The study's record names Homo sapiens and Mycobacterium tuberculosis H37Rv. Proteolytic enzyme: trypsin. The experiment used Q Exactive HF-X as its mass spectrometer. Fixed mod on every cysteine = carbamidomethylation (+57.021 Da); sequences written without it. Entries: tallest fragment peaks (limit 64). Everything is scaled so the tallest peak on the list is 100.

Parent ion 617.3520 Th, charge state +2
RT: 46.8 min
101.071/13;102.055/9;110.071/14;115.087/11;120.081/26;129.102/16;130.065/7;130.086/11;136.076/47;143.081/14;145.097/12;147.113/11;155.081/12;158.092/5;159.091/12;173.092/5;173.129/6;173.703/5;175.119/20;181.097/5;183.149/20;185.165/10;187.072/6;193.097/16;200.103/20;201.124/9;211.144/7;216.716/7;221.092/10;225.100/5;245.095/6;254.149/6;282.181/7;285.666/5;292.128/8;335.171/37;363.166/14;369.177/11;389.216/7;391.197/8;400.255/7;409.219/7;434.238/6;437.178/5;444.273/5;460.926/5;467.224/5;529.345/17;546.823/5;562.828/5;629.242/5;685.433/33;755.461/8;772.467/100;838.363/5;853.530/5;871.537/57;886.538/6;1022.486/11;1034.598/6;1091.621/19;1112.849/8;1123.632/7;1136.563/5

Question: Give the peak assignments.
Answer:
y1 +R: 175.119
y5: 529.345
y7 +GV: 685.433
y8 +S: 772.467
y9 +V: 871.537
y10 +Y: 1034.598
y11 +G: 1091.621
b2 +AA: 143.081
b3 +G: 200.103
b4 +Y: 363.166
y1-17: 158.092
y9-18: 853.530
a2: 115.087
a4: 335.171
int(GY-28): 193.097
int(GY): 221.092
int(AGY): 292.128
int(AGYV): 391.197
immonium Y: 136.076

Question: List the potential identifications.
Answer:
  AAGYVSGVAALVR - 0.99

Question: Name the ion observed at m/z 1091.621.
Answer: The ion at m/z 1091.621 is y11, corresponding to the last 11 residues (GYVSGVAALVR), charge 1+.

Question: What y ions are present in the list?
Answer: y1, y5, y7, y8, y9, y10 and y11.